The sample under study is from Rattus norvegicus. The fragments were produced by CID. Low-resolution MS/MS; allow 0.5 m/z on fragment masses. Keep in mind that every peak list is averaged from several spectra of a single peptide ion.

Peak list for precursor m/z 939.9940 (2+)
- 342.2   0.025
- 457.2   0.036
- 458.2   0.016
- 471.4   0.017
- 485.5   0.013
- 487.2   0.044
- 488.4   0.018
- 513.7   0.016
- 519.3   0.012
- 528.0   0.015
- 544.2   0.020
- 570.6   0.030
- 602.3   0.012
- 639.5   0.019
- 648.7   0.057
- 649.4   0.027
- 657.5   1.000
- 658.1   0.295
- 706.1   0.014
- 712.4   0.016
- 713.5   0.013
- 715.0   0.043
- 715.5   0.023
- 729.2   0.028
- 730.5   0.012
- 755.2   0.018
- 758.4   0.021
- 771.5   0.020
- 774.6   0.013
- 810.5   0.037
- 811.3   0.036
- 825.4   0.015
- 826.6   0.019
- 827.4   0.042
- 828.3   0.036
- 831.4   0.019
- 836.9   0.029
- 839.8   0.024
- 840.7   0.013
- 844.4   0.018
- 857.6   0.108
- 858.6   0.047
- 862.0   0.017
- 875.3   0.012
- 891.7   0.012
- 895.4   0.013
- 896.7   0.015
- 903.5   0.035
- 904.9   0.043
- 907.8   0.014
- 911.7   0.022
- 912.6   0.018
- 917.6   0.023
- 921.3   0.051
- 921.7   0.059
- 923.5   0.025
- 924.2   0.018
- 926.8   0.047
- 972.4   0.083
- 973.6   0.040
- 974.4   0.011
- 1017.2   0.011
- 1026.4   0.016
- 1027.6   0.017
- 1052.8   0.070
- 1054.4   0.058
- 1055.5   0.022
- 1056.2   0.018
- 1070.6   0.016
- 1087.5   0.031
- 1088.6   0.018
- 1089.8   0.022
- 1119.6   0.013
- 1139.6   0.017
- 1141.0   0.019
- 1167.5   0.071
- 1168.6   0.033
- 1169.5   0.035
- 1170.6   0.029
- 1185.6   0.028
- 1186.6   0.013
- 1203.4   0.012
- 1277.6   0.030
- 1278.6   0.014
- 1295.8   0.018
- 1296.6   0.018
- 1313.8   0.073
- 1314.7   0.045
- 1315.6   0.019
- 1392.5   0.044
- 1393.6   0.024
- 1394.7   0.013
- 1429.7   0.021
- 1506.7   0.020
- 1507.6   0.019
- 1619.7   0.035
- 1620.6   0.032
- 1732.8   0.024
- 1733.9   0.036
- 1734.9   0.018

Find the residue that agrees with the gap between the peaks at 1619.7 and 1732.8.
The interval measures 113.1 and matches leucine or isoleucine (L/I), residue mass 113.1.

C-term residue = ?
The residue is lysine (K).

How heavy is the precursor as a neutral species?
1877.973 Da, from (m/z − 1.00728) × 2.

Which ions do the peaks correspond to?
y4 487.2; y4 13C 488.4; y11++ 657.5; y6 758.4; y13++ 771.5; y7 857.6; y7 13C 858.6; y8 972.4; y8 13C 973.6; y9 1087.5; y9 13C 1088.6; b11 1277.6; b11 13C 1278.6; b12 1392.5; b12 13C 1393.6; b14 1619.7; b14 13C 1620.6; b15 1732.8

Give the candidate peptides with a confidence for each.
Q(-17.03)LLIDPEDDVRDNILK, 0.99

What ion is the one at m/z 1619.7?
The identity of the m/z 1619.7 peak is b14: the first 14 residues (QLLIDPEDDVRDNI), charge 1+.

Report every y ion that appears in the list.
y4, y6, y7, y8, y9, y11 and y13.

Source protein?
Cadherin-2 (Cdh2, Q9Z1Y3), residues 757 to 772.